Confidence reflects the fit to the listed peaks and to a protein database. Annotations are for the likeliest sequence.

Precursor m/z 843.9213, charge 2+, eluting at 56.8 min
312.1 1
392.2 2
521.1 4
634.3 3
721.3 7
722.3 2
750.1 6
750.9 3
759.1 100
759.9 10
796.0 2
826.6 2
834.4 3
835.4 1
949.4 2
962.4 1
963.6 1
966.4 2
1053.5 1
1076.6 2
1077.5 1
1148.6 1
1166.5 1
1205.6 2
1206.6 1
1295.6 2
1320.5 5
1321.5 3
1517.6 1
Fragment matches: y3 = 392.2, y4 = 521.1, y5 = 634.3, y6 = 721.3, y7 = 834.4, y9 = 1076.6, y10 = 1205.6, y11 = 1320.5, y13(2+) = 759.1, b9 = 966.4, b10 = 1053.5, b11 = 1166.5, b12 = 1295.6, b9-NH3 = 949.4, b11-H2O = 1148.6, y6+i = 722.3, y9+i = 1077.5, y10+i = 1206.6, y11+i = 1321.5
Suggested sequence: GLPVDENQLSLEMNK [99%]
PTMs: none
Elemental formula: C71H119N19O26S
Monoisotopic mass: 1685.8294 Da
Matched intensity: 84%
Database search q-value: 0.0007
Measured neutral mass: 1685.828 Da

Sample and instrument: Proteins were proteolysed with trypsin. Mass spectrometer LTQ Orbitrap Velos, fragmentation CID. Low-resolution MS/MS; allow 0.5 m/z on fragment masses.